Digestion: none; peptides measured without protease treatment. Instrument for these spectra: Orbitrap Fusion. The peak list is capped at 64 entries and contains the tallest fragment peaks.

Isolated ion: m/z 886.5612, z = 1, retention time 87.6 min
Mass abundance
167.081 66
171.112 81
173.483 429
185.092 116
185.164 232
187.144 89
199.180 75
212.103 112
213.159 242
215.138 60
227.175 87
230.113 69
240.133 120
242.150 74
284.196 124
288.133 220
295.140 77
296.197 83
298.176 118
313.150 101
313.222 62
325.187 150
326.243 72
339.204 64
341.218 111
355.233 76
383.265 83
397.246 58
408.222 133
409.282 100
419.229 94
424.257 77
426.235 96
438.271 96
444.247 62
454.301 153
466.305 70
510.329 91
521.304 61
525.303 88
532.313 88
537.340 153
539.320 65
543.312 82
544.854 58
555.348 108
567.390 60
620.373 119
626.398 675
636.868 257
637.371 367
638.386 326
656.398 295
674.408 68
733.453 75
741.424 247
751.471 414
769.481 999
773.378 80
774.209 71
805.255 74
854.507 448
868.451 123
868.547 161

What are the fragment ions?
ion	m/z
y7	674.408
b2	213.159
b3	326.243
b4	383.265
b5	454.301
b6	555.348
b7	656.398
b8	769.481
y6-H2O	543.312
b6-H2O	537.340
b7-H2O	638.386
b8-H2O	751.471
a2	185.164
p-H2O	868.547
int. GAT-H2O	212.103
int. GAT	230.113
int. LGA	242.150
int. LLG	284.196
int. LLGA	355.233

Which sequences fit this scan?
VLLGATTLV, 0.98

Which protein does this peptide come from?
Interferon alpha/beta receptor 1 (IFNAR1, P17181), residues 4 to 12.

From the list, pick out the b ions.
b2, b3, b4, b5, b6, b7 and b8.